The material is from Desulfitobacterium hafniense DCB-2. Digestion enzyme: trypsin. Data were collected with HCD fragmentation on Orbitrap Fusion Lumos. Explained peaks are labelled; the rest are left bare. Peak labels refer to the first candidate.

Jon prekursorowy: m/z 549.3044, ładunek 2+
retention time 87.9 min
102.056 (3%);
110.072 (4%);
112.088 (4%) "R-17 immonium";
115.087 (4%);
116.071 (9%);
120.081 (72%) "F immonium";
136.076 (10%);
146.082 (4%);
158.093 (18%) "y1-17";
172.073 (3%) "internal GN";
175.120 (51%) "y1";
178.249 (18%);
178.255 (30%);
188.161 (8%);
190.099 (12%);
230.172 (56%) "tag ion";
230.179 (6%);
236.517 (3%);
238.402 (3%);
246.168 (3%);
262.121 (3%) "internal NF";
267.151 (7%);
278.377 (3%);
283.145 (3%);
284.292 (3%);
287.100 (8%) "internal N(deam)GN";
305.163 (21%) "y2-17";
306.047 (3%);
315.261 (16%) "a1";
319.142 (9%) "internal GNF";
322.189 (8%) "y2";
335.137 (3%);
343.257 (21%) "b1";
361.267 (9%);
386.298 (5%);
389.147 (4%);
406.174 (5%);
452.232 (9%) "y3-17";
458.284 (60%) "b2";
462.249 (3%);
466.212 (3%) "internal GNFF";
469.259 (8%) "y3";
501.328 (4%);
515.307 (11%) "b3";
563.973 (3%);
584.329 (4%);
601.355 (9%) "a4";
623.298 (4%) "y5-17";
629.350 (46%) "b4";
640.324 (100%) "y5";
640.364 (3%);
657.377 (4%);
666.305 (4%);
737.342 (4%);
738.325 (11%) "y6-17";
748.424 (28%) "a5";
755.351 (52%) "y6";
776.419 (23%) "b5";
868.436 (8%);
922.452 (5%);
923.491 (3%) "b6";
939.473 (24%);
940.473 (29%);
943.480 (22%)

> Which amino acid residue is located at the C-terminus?
R, that is, arginine.

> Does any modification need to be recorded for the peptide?
Yes, the peptide has a TMT 6/10/11-plex tag on the N-terminus and deamidation on N2.

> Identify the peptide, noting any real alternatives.
(tmt)-IN(deam)GNFFR
Conf.: very strong, 99%

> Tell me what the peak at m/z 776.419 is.
m/z 776.419 is b5: the first 5 residues (INGNF), charge 1+.

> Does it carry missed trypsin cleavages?
Zero missed sites.